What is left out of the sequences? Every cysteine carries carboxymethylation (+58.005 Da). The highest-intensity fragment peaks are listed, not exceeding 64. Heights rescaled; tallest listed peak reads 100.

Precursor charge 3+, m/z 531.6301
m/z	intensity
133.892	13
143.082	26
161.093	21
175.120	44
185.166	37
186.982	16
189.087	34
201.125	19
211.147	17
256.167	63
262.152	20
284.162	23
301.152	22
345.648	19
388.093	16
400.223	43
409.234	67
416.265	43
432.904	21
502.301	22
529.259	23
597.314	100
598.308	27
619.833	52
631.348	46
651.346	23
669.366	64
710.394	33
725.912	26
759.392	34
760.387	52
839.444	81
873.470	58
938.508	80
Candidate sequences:
#1 AALVGN(+0.98)KVEISTPHR [fairly high]
Mods: deamidation on N6 | Formula: C69H117N21O22 | Calculated monoisotopic mass: 1591.8682 Da | Precursor error: +0.2 ppm | Intensity explained: 60% | Cleavages seen: 9 of 14 | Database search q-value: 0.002 | Observed mass: 1591.868 Da | Order not shown by the fragments: G5-K7, S11-T12, P13-H14
Explained peaks: 143.082 b2, 161.093 internal-ST-CO, 175.120 y1, 189.087 internal-ST, 201.125 internal-IS, 256.167 b3, 301.152 internal-GN(+0.98)K, 400.223 internal-VGN(+0.98)K, 409.234 y3, 597.314 y5, 619.833 y11(2+), 669.366 y12(2+), 710.394 y6, 725.912 y13(2+), 839.444 y7, 938.508 y8

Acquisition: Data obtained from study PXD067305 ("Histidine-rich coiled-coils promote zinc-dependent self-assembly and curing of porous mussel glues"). Sample from Mytilus edulis. The enzyme used for digestion was trypsin. What were the spectra measured on? Orbitrap Fusion.